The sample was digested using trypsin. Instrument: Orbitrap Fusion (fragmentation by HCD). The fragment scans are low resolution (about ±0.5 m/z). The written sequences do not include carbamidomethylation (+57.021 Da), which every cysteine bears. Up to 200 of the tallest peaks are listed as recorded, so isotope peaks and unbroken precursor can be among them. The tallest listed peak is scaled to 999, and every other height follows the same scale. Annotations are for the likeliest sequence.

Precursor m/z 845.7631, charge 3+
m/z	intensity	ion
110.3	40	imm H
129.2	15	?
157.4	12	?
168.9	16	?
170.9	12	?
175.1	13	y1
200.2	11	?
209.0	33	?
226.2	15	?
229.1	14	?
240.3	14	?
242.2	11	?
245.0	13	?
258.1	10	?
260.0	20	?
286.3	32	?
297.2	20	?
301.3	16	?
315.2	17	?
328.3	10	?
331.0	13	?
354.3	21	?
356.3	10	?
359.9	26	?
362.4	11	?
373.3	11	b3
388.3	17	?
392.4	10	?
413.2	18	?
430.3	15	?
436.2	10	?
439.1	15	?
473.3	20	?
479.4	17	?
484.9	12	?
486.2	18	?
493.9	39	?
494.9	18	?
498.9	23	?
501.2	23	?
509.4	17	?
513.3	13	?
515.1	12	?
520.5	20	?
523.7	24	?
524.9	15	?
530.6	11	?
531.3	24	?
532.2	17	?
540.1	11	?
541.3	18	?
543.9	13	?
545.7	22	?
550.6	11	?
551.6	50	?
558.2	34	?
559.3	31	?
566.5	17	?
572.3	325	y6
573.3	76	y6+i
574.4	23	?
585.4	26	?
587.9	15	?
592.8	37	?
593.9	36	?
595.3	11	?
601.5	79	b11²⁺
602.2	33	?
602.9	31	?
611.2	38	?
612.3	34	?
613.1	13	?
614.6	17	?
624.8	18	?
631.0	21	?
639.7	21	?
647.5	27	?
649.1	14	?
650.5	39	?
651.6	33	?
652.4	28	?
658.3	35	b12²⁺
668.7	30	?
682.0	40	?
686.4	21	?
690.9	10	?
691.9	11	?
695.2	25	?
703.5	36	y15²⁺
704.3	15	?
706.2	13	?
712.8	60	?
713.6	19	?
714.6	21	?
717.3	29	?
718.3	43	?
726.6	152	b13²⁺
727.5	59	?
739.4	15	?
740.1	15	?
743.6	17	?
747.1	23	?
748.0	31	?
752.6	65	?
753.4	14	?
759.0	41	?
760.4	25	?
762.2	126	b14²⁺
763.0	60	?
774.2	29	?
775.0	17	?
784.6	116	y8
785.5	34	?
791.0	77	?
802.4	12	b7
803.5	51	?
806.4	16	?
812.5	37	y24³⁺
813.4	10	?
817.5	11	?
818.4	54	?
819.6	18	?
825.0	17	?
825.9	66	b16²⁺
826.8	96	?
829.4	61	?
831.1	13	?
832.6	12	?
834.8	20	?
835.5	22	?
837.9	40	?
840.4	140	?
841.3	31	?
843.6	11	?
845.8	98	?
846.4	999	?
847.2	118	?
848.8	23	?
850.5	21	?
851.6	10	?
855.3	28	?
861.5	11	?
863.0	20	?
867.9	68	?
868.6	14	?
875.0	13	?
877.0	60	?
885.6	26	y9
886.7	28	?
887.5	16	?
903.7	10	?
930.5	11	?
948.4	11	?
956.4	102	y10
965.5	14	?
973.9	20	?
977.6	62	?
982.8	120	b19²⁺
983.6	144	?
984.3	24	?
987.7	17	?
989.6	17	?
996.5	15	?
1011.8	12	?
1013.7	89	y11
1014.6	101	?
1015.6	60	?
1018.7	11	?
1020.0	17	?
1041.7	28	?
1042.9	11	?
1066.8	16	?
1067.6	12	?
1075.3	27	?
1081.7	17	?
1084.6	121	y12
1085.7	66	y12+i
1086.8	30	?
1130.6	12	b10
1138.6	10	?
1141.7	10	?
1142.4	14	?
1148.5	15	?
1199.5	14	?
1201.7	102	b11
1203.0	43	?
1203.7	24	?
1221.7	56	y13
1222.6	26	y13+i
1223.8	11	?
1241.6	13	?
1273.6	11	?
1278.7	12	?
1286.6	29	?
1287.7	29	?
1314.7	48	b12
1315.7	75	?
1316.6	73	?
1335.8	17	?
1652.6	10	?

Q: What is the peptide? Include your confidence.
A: TDRQPGFNTLAIHAGATPDPATGAR [0.99]

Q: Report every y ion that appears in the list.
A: y1, y6, y8, y9, y10, y11, y12, y13, y15 and y24.

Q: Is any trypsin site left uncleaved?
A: Yes, 1: after R3.